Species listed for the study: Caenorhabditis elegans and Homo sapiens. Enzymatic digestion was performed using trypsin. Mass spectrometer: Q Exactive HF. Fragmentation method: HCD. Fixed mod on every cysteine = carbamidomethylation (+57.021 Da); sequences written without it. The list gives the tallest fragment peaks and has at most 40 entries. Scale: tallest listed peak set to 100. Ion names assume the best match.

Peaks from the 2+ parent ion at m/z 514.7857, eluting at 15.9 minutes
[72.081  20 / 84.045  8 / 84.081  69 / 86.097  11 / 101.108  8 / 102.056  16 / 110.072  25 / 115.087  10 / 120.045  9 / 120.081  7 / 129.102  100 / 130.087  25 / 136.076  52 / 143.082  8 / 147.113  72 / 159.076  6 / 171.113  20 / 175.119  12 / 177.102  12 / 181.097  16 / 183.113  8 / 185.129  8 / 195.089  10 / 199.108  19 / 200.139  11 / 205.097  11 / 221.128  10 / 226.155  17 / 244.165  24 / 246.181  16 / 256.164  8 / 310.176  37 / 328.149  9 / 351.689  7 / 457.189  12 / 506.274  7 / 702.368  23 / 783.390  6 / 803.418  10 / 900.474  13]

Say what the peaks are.
147.113 = y1, 246.181 = y2, 702.368 = y6, 351.689 = y6++, 803.418 = y7, 900.474 = y8, 226.155 = b2, 783.390 = b7, 129.102 = y1-H2O, 130.087 = y1-NH3, 310.176 = b3-NH3, 101.108 = a1, 506.274 = precursor-NH3++, 328.149 = int(PTE), 72.081 = immonium V, 84.045 = immonium E-H2O, 84.081 = immonium K-NH3, 102.056 = immonium E

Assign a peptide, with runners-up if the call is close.
KPTPTEEVK
Estimated probability: 99%

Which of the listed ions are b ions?
b2 and b7.

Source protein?
PERMeable eggshell (perm-4, O44144, Caenorhabditis elegans), residues 19 to 27.

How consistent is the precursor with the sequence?
A theoretical m/z of 514.7848 puts the error at +1.8 ppm.